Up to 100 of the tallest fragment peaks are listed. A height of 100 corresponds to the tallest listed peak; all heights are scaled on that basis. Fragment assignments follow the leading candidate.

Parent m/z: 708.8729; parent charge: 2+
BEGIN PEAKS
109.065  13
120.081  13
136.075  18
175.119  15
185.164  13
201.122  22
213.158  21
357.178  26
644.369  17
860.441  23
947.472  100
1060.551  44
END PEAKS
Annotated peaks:
  175.119 y(1)
  201.122 a(2)
  357.178 b(3)
  644.369 y(5)
  860.441 y(7)
  947.472 y(8)
  1060.551 y(9)
Sequence: LDQLSSEVEQLR
How sure: strong, 90%
Runners-up: n/a
Theoretical neutral mass: 1415.7256 Da | Precursor mass error: +4.0 ppm | Backbone bonds with an ion: 5 of 11 | Taxon: Chlamydomonas reinhardtii | Observed mass: 1415.731 Da | Residues the ladder does not order: L1-Q3, S6-E7, V8-L11

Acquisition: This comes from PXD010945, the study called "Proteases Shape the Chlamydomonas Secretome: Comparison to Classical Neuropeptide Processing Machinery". Derived from Chlamydomonas reinhardtii. The sample: material: soluble secretome of mating gametes; extract: SDS-PAGE gel slice, tryptic digest. The proteins underwent trypsin digestion. Acquisition was done on Orbitrap Fusion.